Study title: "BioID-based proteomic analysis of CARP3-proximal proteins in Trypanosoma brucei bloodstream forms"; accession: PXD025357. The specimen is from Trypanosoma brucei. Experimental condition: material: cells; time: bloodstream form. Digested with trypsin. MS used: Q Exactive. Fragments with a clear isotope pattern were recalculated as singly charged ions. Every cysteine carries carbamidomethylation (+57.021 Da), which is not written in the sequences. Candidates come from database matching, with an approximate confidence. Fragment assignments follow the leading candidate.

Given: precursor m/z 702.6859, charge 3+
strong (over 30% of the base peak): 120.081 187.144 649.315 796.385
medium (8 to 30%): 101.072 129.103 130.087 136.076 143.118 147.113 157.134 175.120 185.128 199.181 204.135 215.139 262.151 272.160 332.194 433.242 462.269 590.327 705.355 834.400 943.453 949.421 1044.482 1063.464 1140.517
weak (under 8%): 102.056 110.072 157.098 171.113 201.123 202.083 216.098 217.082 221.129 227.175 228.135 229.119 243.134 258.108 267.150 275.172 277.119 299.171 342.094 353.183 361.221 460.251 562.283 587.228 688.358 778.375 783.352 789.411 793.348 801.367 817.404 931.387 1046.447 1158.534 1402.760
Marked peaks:
- y1, 175.120
- y2, 262.151
- y3, 361.221
- y4, 462.269
- y5, 590.327
- y6, 705.355
- y6²⁺, 353.183
- y7, 834.400
- y8, 949.421
- y9, 1063.464
- b2, 171.113
- b3, 299.171
- b6, 688.358
- b7, 817.404
- y9-NH3, 1046.447
- y10-H2O, 1158.534
- a2, 143.118
- a7, 789.411
- Imm-Q, 101.072
- Imm-E, 102.056
- Imm-F, 120.081
Putative IDs:
* VAQELFELLNDEDQTVSR	high
Chemical formula: C90H144N24O34
Theoretical neutral mass: 2105.0277 Da
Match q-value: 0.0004
Protein match: Serine/threonine-protein phosphatase 4 regulatory subunit 4 (Tb11.02.2560, Q385S3)
Position in protein: 288-305
Neutral mass: 2105.036 Da